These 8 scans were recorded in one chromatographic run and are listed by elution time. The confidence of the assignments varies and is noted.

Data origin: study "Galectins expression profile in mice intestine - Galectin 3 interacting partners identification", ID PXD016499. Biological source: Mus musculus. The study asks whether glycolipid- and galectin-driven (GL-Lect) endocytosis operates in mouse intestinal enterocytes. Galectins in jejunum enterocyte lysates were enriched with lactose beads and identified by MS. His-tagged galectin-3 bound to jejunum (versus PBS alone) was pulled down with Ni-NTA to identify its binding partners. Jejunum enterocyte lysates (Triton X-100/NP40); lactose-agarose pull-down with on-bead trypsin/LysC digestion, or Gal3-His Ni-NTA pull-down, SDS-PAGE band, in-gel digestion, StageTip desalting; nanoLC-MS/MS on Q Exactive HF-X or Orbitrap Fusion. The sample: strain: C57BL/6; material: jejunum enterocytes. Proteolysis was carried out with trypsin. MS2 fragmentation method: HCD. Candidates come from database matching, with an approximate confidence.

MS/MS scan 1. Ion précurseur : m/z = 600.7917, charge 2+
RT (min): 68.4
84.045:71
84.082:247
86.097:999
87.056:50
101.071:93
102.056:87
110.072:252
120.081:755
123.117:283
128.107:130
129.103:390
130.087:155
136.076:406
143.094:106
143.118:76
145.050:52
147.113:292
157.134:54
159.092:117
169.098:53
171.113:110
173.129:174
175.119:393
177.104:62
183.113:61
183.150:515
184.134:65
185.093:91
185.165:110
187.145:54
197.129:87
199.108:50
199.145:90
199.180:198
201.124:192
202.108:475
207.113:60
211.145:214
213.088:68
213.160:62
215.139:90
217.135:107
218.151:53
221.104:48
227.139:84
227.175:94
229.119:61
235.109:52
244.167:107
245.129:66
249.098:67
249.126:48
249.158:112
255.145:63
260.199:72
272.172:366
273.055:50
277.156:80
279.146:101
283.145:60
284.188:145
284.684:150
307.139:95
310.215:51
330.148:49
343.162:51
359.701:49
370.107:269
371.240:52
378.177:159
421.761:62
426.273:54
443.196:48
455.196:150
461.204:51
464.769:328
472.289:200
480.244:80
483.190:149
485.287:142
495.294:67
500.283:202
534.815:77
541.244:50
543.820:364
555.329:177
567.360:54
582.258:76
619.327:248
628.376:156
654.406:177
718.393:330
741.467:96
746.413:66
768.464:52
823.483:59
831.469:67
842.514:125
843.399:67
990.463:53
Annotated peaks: 86.10 (Imm-L/I), 175.12 (y1), 272.17 (y2), 718.39 (y6), 464.77 (y8++), 370.11 (b3), 619.33 (y5), 472.29 (y4), 555.33 (y5-CH4SO), 455.20 (a4), 483.19 (b4), 102.06 (Imm-E), 582.26 (b5), 84.05 (Imm-E-H2O), 831.47 (y7), 255.15 (y2-NH3), 371.24 (y3), 310.22 (internal PIV), 273.06 (b2), 359.70 (y6++)
ID: C(+39.99)EPIVM(+15.99)TVPR
P(correct): 75%
Competing matches: none found
Observed mass: 1199.569 Da

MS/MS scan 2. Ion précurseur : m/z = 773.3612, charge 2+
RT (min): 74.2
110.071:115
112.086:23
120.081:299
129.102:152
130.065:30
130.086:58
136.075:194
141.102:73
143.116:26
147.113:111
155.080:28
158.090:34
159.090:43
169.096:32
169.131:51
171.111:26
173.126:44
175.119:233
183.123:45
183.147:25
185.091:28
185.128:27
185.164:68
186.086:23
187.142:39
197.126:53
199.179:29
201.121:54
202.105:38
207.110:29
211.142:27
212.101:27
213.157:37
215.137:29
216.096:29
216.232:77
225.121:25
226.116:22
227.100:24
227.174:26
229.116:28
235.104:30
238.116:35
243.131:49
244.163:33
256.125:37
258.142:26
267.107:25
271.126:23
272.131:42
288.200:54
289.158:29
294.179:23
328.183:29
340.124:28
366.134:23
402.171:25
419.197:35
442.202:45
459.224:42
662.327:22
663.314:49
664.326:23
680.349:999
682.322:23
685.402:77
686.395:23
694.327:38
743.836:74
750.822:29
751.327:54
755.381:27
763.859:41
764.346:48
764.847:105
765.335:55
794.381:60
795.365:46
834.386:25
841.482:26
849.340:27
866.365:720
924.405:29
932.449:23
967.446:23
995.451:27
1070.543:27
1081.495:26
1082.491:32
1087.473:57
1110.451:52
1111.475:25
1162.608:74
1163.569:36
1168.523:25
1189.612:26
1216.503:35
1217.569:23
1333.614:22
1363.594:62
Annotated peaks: 680.35 (y5), 866.37 (b6), 120.08 (Imm-F), 175.12 (y1), 136.08 (Imm-Y), 764.85 (precursor-NH3++), 1363.59 (y10), 1087.47 (y8), 751.33 (b5), 663.31 (y5-NH3), 764.35 (precursor-H2O++), 795.37 (y6), 442.20 (b3-NH3), 183.12 (b1), 459.22 (b3), 272.13 (y2-NH3), 419.20 (y3-NH3), 1216.50 (y9), 158.09 (y1-NH3), 924.41 (y7), 289.16 (y2), 849.34 (b6-NH3), 112.09 (Imm-R-NH3)
ID: (+26.02)-RFEYEDPFFNR
P(correct): 90%
Competing matches: none found
Precursor error: +2.0 ppm
Bond coverage: 8 of 10
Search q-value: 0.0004
Protein's organism: Mus musculus
Observed mass: 1544.708 Da

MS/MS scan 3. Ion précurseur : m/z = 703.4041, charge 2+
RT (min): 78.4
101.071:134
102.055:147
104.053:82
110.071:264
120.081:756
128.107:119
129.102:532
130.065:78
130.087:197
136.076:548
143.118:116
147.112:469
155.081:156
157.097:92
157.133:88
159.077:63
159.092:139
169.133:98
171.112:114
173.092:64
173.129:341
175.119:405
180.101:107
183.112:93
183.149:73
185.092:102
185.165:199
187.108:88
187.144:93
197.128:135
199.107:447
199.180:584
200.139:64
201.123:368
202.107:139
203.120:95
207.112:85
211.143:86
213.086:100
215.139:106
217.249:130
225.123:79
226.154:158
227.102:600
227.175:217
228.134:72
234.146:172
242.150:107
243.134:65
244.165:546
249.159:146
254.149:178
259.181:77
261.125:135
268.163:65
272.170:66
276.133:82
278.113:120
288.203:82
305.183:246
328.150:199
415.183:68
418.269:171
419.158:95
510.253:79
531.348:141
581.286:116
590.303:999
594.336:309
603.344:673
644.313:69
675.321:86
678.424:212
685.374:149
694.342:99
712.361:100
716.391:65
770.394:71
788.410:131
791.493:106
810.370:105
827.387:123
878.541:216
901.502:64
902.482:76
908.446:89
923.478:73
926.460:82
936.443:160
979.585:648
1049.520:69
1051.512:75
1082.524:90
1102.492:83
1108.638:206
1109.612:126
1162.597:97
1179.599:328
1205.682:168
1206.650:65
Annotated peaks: 120.08 (Imm-F), 603.34 (y11++), 979.59 (y9), 129.10 (y1-H2O), 147.11 (y1), 201.12 (b2), 173.13 (a2), 594.34 (y11-H2O++), 305.18 (y3), 878.54 (y8), 678.42 (y6), 1108.64 (y10), 328.15 (internal PET), 130.09 (y1-NH3), 234.15 (y2), 418.27 (y4), 1205.68 (y11), 102.06 (Imm-E), 531.35 (y5), 791.49 (y7), 183.11 (b2-H2O), 510.25 (b5-H2O), 415.18 (internal SPET)
ID: LSPETSLFIIASK
P(correct): 99%
Competing matches: none found
Precursor error: +5.1 ppm
Bond coverage: 11 of 12
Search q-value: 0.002
Observed mass: 1404.794 Da

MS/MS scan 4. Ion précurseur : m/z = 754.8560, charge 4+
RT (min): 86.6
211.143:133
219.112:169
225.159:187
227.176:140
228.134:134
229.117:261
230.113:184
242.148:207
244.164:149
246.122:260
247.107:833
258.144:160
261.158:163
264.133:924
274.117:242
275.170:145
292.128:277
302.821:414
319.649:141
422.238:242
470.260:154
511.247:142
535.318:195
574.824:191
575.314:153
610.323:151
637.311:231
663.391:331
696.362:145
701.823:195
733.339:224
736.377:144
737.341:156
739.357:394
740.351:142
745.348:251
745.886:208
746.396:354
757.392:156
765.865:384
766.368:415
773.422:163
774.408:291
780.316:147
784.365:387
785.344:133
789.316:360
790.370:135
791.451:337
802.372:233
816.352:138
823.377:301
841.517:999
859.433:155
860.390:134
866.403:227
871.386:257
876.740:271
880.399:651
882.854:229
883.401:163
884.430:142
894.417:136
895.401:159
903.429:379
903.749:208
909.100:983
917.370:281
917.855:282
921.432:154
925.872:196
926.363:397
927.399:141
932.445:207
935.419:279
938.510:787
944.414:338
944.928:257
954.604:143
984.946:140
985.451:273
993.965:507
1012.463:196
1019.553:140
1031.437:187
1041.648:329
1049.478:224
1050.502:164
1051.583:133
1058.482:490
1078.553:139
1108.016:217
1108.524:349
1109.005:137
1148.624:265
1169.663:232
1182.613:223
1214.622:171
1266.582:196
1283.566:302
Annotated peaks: 264.13 (a2), 938.51 (y7), 880.40 (y15++), 993.97 (y17++), 1058.48 (y18++), 766.37 (y13++ M+1), 784.37 (b7-H2O), 765.87 (y13++), 1108.52 (y19++ M+1), 944.41 (y16++), 823.38 (y14++), 774.41 (y6-NH3), 935.42 (y16-H2O++), 292.13 (b2), 985.45 (y17-NH3++), 871.39 (y15-H2O++), 422.24 (y3), 274.12 (b2-H2O), 802.37 (b7), 1049.48 (y18-H2O++), 1108.02 (y19++), 1012.46 (b9-H2O), 535.32 (y4), 574.82 (y9++), 258.14 (y2-NH3), 275.17 (y2), 511.25 (internal PPSTQ), 984.95 (y17-H2O++), 1051.58 (y8), 785.34 (b7-NH3)
ID: QYPPSTQVEVQNDGAESPIFQQLFQK with a calcium ion in place of two protons (+37.947 Da); the site is not settled
P(correct): 90%
Competing matches: none found
Protein's organism: Mus musculus
Observed mass: 3015.395 Da

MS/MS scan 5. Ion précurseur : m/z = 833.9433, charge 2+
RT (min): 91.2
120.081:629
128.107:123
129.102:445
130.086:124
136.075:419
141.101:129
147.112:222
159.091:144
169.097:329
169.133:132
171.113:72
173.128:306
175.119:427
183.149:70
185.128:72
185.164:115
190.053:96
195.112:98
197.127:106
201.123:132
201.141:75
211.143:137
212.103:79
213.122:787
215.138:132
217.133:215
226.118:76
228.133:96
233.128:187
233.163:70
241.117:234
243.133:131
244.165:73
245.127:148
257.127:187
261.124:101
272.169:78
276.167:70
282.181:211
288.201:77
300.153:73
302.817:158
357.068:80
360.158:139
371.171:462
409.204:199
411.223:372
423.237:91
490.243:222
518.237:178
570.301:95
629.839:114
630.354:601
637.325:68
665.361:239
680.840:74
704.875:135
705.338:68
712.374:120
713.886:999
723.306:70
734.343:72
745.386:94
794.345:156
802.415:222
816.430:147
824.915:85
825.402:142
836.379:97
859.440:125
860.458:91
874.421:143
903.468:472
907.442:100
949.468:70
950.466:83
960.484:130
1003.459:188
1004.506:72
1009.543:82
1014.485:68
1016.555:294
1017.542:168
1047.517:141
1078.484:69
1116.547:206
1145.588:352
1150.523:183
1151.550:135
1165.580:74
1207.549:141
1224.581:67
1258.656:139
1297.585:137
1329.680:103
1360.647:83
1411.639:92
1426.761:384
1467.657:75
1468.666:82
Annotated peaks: 713.89 (y12++), 213.12 (a2), 120.08 (Imm-F), 903.47 (y7), 175.12 (y1), 1426.76 (y12), 411.22 (internal PALE), 1145.59 (y9), 1016.56 (y8), 665.36 (y5), 241.12 (b2), 802.42 (y6), 282.18 (internal PAL), 409.20 (b4), 1258.66 (y10), 704.88 (y12-H2O++), 629.84 (y10++)
ID: (+26.02)-DVPALEITHTFLER
P(correct): 80%
Competing matches: none found
Observed mass: 1665.872 Da

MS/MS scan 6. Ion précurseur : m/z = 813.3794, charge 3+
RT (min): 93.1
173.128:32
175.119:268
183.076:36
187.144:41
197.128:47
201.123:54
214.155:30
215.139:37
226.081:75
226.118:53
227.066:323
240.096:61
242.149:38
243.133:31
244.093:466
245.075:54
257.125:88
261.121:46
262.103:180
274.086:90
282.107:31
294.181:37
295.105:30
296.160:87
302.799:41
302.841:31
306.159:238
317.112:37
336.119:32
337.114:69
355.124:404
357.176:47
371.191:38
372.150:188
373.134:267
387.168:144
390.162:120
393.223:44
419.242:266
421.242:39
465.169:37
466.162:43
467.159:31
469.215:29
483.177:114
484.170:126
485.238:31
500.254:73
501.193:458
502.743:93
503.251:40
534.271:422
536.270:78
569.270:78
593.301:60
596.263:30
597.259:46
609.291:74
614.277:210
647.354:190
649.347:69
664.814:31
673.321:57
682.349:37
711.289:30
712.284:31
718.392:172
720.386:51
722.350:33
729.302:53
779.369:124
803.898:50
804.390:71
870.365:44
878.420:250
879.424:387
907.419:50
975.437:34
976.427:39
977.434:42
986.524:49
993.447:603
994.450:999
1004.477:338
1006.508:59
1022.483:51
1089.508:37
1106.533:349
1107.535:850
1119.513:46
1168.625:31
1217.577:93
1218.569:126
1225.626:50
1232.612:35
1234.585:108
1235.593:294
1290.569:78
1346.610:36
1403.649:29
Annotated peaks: 1004.48 (y9), 175.12 (y1), 387.17 (b3), 779.37 (y7), 502.74 (y9++), 274.09 (b2), 569.27 (b5-H2O), 1290.57 (y12), 500.25 (b4), 593.30 (y5), 907.42 (y8), 1119.51 (y10), 393.22 (y3), 682.35 (b6-H2O), 722.35 (y6), 1403.65 (y13)
ID: (+42.01)-AC(+57.02)LISLGYDIGNDPQGEAEFAR
P(correct): 40%
Competing matches: none found
Observed mass: 2437.116 Da

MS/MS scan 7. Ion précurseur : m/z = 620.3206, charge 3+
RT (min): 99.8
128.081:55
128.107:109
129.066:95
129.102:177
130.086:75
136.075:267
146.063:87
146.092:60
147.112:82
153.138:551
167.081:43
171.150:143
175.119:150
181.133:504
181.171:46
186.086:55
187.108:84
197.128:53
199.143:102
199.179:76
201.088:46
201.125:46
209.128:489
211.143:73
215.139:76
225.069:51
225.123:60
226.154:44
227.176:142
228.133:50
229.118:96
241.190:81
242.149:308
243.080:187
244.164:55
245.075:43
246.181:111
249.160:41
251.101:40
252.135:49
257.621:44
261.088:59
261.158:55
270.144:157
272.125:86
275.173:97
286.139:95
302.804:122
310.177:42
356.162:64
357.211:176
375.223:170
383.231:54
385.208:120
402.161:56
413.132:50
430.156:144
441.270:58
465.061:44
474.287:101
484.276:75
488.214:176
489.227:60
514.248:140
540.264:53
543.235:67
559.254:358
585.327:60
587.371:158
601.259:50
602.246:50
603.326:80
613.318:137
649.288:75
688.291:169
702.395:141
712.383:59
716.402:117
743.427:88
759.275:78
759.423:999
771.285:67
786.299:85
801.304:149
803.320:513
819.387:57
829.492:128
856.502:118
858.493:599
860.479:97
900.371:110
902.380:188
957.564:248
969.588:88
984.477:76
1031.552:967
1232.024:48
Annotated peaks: 759.42 (y7), 858.49 (y8), 803.32 (b7), 559.25 (b5), 957.56 (y9), 902.38 (b8), 243.08 (b2-H2O), 129.10 (y1-H2O), 357.21 (y3-H2O), 488.21 (b4), 375.22 (y3), 688.29 (b6), 587.37 (y5), 430.16 (internal NAED), 702.40 (y6), 385.21 (internal VGDL), 246.18 (y2), 474.29 (y4), 286.14 (internal GDL), 146.06 (a1), 272.13 (internal VGD), 786.30 (b7-NH3), 147.11 (y1), 130.09 (y1-NH3), 356.16 (b3-H2O), 261.09 (b2), 441.27 (internal LVEV), 310.18 (b3-CH4SO)
ID: (+26.02)-M(+15.99)SINAEDVVVGDLVEVK
P(correct): 85%
Competing matches: none found
Precursor error: +0.3 ppm
Bond coverage: 14 of 16
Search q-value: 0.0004
Protein's organism: Mus musculus
Observed mass: 1857.940 Da

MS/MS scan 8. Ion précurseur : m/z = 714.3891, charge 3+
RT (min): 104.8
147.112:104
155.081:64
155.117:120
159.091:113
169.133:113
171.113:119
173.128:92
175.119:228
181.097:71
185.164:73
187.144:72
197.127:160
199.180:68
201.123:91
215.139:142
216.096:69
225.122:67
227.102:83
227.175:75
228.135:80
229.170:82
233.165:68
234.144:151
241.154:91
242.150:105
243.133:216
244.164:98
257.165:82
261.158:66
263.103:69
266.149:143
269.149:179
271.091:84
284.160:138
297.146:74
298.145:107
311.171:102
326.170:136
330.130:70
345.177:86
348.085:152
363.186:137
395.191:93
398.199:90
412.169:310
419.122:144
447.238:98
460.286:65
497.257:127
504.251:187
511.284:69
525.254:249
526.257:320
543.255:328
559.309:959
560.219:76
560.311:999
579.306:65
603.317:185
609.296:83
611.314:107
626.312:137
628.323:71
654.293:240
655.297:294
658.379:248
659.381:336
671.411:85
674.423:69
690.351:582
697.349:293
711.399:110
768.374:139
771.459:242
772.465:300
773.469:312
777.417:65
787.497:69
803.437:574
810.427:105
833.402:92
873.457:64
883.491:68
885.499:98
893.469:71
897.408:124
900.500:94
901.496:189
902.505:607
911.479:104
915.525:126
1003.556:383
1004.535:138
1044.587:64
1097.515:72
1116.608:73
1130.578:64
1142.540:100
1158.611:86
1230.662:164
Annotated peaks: 902.51 (y8), 690.35 (y6), 803.44 (y7), 1003.56 (y9), 697.35 (b6), 175.12 (y1), 504.25 (y4), 603.32 (y5), 1230.66 (y11), 266.15 (b2-H2O), 284.16 (b2), 626.31 (b5), 810.43 (b7), 911.48 (b8), 398.20 (b3), 609.30 (b5-NH3), 893.47 (b8-H2O), 511.28 (b4), 883.49 (a8)
ID: (+42.01)-LQNLDALTNLTVLSVQSNR
P(correct): 75%
Competing matches: none found
Observed mass: 2140.145 Da